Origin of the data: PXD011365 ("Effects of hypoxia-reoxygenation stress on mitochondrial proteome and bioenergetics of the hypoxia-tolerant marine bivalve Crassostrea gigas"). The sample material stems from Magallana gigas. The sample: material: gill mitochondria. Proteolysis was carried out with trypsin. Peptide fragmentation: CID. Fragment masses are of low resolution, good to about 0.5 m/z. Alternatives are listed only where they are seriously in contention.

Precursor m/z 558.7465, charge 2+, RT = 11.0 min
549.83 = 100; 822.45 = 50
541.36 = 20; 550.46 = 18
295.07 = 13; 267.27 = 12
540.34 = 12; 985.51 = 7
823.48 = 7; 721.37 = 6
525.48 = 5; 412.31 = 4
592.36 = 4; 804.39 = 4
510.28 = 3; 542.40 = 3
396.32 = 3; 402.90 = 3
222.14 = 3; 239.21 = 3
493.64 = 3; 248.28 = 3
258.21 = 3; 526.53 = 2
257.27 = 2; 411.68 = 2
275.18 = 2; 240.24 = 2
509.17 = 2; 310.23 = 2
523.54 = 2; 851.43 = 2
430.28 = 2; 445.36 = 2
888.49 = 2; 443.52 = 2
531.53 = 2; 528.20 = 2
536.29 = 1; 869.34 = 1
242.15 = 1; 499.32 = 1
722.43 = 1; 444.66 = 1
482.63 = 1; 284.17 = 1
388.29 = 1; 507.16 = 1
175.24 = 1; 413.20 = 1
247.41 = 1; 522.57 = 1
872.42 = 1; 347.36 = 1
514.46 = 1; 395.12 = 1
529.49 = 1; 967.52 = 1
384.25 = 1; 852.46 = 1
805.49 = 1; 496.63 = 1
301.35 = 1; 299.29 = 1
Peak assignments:
248.28	y2
267.27	a2
295.07	b2
396.32	b3
411.68	y7^2
549.83	p-H2O^2
592.36	y5
721.37	y6
804.39	y7-H2O
822.45	y7
823.48	y7 M+1
851.43	b7-H2O
985.51	y8
Rank 1: MYTENTETK, 0.99
Elemental formula: C46H73N11O19S
Monoisotopic mass: 1115.4805 Da
Bond coverage: 5 of 8
Precursor neutral mass: 1115.478 Da
Stretches of unproven order: N5-E7, T8-K9